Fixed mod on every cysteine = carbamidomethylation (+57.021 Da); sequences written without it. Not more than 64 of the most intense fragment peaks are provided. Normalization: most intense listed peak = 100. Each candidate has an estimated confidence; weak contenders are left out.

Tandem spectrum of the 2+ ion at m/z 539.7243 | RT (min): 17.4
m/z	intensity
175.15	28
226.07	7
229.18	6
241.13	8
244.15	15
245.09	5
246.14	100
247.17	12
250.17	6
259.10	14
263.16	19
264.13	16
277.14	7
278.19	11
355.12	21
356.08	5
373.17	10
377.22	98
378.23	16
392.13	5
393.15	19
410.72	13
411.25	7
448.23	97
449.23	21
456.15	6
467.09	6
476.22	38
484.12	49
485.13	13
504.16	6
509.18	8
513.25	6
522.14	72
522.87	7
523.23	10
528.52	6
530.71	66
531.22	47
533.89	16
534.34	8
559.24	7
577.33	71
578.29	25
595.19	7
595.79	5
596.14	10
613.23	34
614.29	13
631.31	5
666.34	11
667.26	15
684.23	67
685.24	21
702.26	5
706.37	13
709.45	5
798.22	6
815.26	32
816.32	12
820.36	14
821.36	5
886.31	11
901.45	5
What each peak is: 175.15 y(1), 229.18 y(2)-NH3, 241.13 b(2)-H2O, 246.14 y(2), 259.10 b(2), 355.12 b(3)-H2O, 373.17 b(3), 377.22 y(3), 378.23 y(3) isotope, 410.72 y(7)++, 448.23 y(4), 449.23 y(4) isotope, 530.71 prec-H2O++, 559.24 y(5)-H2O, 577.33 y(5), 578.29 y(5) isotope, 613.23 b(5)-H2O, 614.29 b(5)-H2O isotope, 631.31 b(5), 684.23 b(6)-H2O, 702.26 b(6), 706.37 y(6), 815.26 b(7)-H2O, 820.36 y(7), 821.36 y(7) isotope, 886.31 b(8)-H2O
Plausible peptides:
- EENEEAMAR [99%]
Mass error: -5.2 ppm; Share of listed intensity explained: 60%; Backbone bonds with an ion: 7 of 8; Source protein: PS II complex 12 kDa extrinsic protein (AB1Y20_004426, A0AB34IW75); Termini: one end was not made by the enzyme

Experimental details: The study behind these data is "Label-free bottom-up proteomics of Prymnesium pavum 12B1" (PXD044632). The material is from Prymnesium parvum. Experimental condition: strain: 12B1; material: lyophilized cell pellet; extract: tryptic peptides (urea/SDS lysate). Protein digestion was performed with trypsin. Mass spectrometer Orbitrap Fusion, fragmentation CID. Fragment m/z values are accurate only to about 0.5.